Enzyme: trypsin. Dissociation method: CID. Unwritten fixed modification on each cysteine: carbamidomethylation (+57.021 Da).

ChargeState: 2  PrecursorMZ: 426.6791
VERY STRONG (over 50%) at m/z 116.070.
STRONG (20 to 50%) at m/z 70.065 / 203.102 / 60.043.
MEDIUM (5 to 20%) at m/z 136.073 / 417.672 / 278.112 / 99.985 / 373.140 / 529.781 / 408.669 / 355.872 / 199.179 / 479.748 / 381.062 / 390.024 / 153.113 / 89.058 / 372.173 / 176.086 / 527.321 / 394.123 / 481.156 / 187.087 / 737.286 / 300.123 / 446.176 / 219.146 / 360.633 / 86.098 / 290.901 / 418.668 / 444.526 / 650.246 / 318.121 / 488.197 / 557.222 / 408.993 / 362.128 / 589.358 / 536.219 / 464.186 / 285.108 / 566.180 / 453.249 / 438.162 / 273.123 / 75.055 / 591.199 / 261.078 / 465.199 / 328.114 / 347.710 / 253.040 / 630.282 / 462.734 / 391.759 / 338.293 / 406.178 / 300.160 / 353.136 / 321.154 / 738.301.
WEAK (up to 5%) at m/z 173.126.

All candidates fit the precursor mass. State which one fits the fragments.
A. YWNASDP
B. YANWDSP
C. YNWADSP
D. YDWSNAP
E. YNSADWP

Candidate C. The b and y ion matches total 3 for A, 4 for B, 6 for C, 2 for D and 3 for E.

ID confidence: highly likely
Fragment matches:
  116.07 y1
  70.07 imm(P)
  203.10 y2
  60.04 imm(S)
  136.07 imm(Y)
  417.67 parent-H2O++
  278.11 b2
  737.29 b6
  446.18 b3-H2O
  650.25 b5
  464.19 b3